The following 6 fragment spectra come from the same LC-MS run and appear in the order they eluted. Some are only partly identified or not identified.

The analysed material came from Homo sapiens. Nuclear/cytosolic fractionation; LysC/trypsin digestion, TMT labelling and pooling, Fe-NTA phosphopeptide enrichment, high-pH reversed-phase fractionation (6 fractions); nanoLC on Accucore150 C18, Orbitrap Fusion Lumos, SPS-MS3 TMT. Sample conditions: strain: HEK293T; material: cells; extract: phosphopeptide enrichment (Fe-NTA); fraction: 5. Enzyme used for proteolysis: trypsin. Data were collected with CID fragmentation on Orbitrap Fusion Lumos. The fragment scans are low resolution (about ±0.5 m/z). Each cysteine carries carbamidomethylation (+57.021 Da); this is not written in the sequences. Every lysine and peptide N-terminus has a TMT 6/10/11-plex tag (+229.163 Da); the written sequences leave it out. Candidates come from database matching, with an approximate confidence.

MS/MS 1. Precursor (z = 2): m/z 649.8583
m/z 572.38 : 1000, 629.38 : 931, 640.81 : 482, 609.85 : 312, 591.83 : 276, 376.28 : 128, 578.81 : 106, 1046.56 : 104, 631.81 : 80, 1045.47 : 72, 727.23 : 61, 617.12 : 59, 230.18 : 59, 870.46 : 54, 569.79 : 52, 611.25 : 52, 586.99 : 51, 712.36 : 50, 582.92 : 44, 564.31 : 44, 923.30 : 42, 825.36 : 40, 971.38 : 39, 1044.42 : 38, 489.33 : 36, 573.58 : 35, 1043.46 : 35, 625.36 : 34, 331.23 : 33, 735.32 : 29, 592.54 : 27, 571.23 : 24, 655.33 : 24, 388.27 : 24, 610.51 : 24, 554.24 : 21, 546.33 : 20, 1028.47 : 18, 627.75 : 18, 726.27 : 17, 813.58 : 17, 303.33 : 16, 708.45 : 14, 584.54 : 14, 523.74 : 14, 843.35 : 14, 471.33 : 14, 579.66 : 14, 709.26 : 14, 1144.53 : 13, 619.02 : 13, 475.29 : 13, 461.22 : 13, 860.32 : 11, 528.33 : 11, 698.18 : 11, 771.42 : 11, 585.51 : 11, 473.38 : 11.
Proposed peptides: {"TGTGT[Phospho]PVK": "99%"}
Calculated mass: 1297.7049 Da
Mass error: -2.2 ppm
Intensity explained: 62%
Cleavages seen: 6 of 7
Protein's organism: Homo sapiens
Assigned peaks: 572.38 y3, 629.38 b5-H3PO4, 640.81 prec-H2O(2+), 376.28 y1, 727.23 b5, 870.46 y7-H3PO4, 712.36 y5-H3PO4, 923.30 b7, 825.36 b7-H3PO4, 489.33 b3, 573.58 y3 iso1, 331.23 b1, 735.32 y4-H2O, 655.33 y4-H3PO4, 388.27 b2, 554.24 y3-H2O, 546.33 b4, 813.58 y6-H3PO4

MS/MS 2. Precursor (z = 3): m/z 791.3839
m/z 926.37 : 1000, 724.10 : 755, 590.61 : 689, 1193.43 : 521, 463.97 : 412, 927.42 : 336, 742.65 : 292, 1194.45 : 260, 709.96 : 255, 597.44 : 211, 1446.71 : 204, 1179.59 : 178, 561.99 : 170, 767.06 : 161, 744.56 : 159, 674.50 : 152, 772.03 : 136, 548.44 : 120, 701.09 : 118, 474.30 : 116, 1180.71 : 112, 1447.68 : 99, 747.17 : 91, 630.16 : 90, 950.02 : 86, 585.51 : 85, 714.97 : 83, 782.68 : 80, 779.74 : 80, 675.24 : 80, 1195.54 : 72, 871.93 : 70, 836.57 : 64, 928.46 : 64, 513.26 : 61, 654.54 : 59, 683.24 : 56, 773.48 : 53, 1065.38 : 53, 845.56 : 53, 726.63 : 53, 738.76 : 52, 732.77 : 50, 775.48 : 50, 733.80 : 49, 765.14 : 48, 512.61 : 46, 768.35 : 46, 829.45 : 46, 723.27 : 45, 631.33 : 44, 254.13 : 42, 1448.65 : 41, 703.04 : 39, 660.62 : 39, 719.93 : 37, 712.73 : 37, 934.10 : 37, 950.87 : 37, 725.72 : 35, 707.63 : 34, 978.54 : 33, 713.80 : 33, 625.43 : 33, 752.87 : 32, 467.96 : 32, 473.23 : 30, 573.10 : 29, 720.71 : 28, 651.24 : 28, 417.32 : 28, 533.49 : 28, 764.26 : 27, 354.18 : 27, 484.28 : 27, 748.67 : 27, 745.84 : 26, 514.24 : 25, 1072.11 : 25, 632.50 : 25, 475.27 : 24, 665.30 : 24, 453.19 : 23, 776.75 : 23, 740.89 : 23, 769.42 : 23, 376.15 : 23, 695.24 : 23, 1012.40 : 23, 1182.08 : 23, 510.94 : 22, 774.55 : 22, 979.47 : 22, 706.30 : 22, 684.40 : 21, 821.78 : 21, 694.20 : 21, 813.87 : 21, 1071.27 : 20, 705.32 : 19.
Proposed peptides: {"QS[Phospho]GTPPGMGAPGVPGAAGVGGAGGR": "55%", "QSGT[Phospho]PPGMGAPGVPGAAGVGGAGGR": "45%"}
The doubt is over which residue is modified.
Protein's organism: Homo sapiens
Assigned peaks (best match): 926.37 y12, 724.10 b13(2+), 590.61 y15(2+), 1193.43 b10, 463.97 y12(2+), 927.42 y12 iso1, 1194.45 b10 iso1, 1446.71 b13, 1179.59 y15, 561.99 b9(2+), 674.50 b12(2+), 772.03 b14(2+) or y10, 548.44 b10-H3PO4(2+), 701.09 y9, 474.30 y6, 1180.71 y15 iso1, 1447.68 b13 iso1, 630.16 y8, 950.02 b19(2+), 714.97 b13-H2O(2+), 1065.38 b8, 845.56 y21(2+), 829.45 y11, 631.33 y8 iso1, 719.93 y18(2+), 573.10 y7, 475.27 y6 iso1

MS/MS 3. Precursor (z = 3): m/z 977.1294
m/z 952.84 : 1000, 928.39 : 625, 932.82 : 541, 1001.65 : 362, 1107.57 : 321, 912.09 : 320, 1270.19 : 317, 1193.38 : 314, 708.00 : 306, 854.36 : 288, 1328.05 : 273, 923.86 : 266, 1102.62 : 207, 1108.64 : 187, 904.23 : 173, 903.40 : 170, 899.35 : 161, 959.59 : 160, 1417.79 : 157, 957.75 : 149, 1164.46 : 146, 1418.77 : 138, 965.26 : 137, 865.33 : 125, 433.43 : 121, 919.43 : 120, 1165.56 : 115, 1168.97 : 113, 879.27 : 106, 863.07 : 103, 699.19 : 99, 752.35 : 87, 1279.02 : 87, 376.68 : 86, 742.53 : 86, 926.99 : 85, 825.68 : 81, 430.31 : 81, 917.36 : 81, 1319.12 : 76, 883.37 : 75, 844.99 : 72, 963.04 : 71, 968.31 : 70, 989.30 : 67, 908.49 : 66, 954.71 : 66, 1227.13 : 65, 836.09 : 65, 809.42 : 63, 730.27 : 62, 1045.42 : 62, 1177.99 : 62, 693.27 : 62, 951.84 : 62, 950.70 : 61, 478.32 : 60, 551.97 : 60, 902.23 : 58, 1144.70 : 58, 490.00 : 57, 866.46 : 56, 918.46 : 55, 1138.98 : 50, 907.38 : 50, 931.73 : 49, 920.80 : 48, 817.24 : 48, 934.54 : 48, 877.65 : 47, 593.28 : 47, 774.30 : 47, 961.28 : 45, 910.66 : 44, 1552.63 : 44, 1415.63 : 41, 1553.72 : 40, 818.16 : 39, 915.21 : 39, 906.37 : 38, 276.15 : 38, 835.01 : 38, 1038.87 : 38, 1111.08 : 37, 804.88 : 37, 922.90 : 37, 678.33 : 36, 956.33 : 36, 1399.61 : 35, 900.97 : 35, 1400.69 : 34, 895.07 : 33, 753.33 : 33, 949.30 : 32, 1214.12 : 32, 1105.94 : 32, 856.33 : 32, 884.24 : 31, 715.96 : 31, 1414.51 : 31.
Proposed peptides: {"SLPPQLLEGPSS[Phospho]PSQTPSSHDSDTR": "80%", "SLPPQLLEGPS[Phospho]SPSQTPSSHDSDTR": "5%", "SLPPQLLEGPSSPS[Phospho]QTPSSHDSDTR": "5%"}
The doubt is over which residue is modified.
Protein's organism: Homo sapiens
Assigned peaks (best match): 1001.65 y9, 1107.57 b8, 912.09 y17(2+), 1270.19 b22(2+), 708.00 y13(2+), 1328.05 b23(2+), 1108.64 b8 iso1, 904.23 y8, 1417.79 b12-H3PO4, 1164.46 b9, 1418.77 b12-H3PO4 iso1, 965.26 b16(2+), 865.33 b6 or b15-H3PO4(2+), 433.43 b6(2+), 1165.56 b9 iso1, 1168.97 b20(2+), 863.07 y17-H3PO4(2+), 752.35 b5, 1279.02 b23-H3PO4(2+), 376.68 b5(2+), 742.53 y14-H3PO4(2+), 825.68 y15-H2O(2+), 430.31 b2, 883.37 y16(2+), 730.27 y6, 478.32 y4, 817.24 y7, 593.28 y5, 276.15 y2, 753.33 b5 iso1, 1414.51 y13

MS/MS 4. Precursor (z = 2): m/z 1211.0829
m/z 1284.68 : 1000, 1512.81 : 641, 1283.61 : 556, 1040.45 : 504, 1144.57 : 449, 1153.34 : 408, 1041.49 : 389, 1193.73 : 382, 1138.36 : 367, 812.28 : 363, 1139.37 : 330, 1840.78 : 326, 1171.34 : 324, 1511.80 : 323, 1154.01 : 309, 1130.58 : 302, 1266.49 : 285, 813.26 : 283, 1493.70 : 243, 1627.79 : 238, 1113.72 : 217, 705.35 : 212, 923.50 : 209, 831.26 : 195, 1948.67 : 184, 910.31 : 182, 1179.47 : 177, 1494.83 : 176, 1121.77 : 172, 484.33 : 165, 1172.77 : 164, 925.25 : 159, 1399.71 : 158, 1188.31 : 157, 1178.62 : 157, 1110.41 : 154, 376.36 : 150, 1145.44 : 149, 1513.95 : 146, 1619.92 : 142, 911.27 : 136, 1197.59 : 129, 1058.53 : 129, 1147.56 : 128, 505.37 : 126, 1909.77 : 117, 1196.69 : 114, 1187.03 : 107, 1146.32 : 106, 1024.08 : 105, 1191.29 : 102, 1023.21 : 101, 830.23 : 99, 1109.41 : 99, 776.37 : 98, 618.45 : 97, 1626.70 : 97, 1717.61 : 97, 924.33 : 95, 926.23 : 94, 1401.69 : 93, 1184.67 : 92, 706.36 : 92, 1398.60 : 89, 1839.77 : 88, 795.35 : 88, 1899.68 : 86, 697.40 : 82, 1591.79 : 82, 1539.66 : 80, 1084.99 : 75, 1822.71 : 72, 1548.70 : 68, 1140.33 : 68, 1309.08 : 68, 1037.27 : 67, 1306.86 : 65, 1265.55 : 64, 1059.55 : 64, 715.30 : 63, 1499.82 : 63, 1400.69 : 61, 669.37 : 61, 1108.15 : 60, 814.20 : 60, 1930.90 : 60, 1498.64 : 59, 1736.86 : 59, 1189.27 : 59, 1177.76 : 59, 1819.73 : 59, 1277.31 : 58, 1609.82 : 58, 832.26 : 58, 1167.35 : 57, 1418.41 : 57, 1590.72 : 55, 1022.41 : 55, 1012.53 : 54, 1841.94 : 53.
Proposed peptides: {"ANS[Phospho]GGVDLDSSGEFASIEK": "99%"}
Calculated mass: 2420.1514 Da
Mass error: -0.1 ppm
Intensity explained: 36%
Cleavages seen: 13 of 18
Protein's organism: Homo sapiens
Assigned peaks: 1283.61 y10, 1040.45 b9-H3PO4, 1041.49 b9-H3PO4 iso1, 1138.36 b9, 812.28 b7-H3PO4, 1139.37 b9 iso1, 1511.80 y12, 1493.70 y12-H2O, 705.35 y4, 923.50 y6, 910.31 b7, 1494.83 y12-H2O iso1, 484.33 b3-H3PO4, 1178.62 y9-H2O, 376.36 y1, 911.27 b7 iso1, 505.37 y2, 1196.69 y9, 1109.41 y8, 776.37 y5, 618.45 y3, 1626.70 y13, 924.33 y6 iso1, 706.36 y4 iso1, 1398.60 y11, 1839.77 y16, 795.35 b6, 1899.68 b17-NH3, 697.40 b6-H3PO4, 1265.55 y10-H2O, 1499.82 b13 iso1, 1498.64 b13, 1609.82 y13-NH3

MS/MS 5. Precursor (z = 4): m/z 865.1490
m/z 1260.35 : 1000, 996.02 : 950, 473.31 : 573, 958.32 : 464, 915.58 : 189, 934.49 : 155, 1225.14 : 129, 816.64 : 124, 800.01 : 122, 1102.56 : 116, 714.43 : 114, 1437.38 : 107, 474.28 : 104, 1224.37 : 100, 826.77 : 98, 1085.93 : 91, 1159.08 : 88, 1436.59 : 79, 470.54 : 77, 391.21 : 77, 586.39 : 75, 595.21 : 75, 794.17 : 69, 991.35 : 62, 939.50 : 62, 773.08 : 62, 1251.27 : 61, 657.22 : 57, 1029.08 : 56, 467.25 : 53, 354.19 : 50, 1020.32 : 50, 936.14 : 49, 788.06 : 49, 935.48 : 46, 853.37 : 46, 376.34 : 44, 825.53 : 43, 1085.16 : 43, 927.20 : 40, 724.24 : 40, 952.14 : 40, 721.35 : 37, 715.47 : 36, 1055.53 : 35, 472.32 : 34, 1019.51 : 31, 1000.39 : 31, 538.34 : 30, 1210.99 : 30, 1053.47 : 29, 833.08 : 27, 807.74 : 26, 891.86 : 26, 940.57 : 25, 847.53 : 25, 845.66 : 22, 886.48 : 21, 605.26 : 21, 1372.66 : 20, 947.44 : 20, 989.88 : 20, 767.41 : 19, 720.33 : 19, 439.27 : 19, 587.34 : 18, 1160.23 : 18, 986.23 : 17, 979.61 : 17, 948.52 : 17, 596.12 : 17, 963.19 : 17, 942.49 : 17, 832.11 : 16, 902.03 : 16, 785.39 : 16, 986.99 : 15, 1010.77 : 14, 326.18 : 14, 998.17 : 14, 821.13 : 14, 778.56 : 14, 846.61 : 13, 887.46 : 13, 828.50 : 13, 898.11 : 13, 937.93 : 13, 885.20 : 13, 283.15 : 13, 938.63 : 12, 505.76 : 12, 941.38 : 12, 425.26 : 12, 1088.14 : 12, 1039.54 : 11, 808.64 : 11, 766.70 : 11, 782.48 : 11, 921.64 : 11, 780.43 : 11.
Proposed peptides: {"EDDSKDNDS[Phospho]ESDYMFMAPGAGAIPK": "45%", "EDDS[Phospho]KDNDSESDYMFMAPGAGAIPK": "25%", "EDDSKDNDSES[Phospho]DYMFMAPGAGAIPK": "20%", "EDDSKDNDSESDY[Phospho]MFMAPGAGAIPK": "5%"}
The doubt is over which residue is modified.
Protein's organism: Homo sapiens
Assigned peaks (best match): 1260.35 b17(2+), 473.31 y2, 714.43 y5, 1224.37 b16(2+), 1085.93 b14(2+), 1159.08 b15(2+), 1436.59 b22(2+), 586.39 y3, 939.50 y8, 376.34 y1, 825.53 y7-NH3, 715.47 y5 iso1, 1210.99 b17-H3PO4(2+), 940.57 y8 iso1, 1372.66 b20(2+), 587.34 y3 iso1

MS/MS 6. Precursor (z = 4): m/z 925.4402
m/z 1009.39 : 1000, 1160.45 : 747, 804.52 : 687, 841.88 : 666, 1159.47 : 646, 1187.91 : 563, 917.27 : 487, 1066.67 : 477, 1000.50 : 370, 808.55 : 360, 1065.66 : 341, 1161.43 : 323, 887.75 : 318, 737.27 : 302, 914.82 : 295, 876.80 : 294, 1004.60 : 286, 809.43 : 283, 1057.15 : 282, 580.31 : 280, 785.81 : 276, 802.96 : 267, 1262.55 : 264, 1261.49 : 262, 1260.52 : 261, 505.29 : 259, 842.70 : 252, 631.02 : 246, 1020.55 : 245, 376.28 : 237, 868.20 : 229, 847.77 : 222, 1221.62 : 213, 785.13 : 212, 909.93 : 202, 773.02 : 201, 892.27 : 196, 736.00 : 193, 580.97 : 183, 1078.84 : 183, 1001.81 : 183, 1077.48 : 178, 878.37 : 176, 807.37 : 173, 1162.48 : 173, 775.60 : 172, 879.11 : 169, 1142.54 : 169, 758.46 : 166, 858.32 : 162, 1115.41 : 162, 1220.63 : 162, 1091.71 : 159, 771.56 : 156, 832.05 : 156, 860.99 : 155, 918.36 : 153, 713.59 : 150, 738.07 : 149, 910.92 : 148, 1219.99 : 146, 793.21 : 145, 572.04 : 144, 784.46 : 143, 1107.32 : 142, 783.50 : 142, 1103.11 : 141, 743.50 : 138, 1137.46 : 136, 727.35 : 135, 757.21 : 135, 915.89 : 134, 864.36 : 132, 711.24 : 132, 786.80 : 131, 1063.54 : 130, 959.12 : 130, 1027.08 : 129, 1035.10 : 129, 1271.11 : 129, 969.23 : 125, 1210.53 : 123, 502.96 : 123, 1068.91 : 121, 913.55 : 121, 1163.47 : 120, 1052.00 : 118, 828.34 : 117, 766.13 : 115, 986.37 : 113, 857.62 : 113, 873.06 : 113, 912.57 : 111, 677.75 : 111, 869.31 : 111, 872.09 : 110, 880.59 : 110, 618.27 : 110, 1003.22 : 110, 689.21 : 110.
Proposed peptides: {"QMDTVLSSS[Phospho]PDVLFDPINGLTPDEEALSNER": "80%", "QMDTVLSS[Phospho]SPDVLFDPINGLTPDEEALSNER": "15%"}
The doubt is over which residue is modified.
Protein's organism: Homo sapiens
Assigned peaks (best match): 1009.39 y18(2+), 1160.45 b9-H3PO4, 804.52 b5, 1159.47 y10, 917.27 b6, 1065.66 y19(2+), 1161.43 b9-H3PO4 iso1, 1004.60 b7, 1260.52 y11, 505.29 y4, 918.36 b6 iso1, 618.27 y5, 689.21 y6